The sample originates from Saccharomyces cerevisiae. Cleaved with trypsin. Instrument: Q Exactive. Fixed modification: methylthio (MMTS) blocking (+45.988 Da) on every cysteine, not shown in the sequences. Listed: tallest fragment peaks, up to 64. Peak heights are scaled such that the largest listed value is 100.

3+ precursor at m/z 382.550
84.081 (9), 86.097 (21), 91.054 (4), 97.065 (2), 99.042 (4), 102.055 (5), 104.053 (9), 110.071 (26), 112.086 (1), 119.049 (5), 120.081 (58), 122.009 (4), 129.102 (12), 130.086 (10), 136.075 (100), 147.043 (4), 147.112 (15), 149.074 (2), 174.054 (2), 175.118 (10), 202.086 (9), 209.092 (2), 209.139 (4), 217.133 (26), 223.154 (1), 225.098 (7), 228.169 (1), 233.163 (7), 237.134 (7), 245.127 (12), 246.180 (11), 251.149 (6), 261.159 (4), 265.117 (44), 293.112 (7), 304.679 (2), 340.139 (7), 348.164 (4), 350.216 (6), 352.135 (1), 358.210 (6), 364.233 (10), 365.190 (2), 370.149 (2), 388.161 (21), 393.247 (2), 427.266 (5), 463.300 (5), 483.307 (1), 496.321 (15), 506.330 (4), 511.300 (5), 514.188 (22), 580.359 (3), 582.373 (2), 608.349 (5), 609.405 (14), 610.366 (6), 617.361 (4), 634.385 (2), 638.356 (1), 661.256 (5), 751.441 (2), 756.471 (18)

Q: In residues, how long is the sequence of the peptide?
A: Residue count: 9.

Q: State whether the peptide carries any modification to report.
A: No modification to report.

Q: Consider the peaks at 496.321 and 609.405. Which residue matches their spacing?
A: gap=113.084; residue=leucine or isoleucine (L/I); residue mass=113.084

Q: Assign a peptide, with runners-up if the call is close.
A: YEPFILHVK
How sure: 0.99

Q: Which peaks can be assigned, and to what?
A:
mz,ion
136.075,Imm-Y
120.081,Imm-F
265.117,a2+
110.071,Imm-H
217.133,int(PF-CO)
86.097,Imm-L/I
756.471,y6+
147.112,y1+
496.321,y4+
609.405,y5+
245.127,int(PF)
129.102,y1-H2O+
246.180,y2+
130.086,y1-NH3+
364.233,int(ILH)
84.081,Imm-K-NH3
237.134,int(HV)
293.112,b2+
233.163,int(FI-CO)
350.216,int(LHV)
251.149,int(LH)
358.210,int(PFI)
511.300,int(FILH)
608.349,int(PFILH)
427.266,y7++
102.055,Imm-E
463.300,int(ILHV)
261.159,int(FI)
209.139,int(HV-CO)
223.154,int(LH-CO)
228.169,y2-H2O+

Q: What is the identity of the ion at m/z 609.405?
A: For m/z 609.405, the assignment is y5+: the last 5 residues (ILHVK), charge 1+.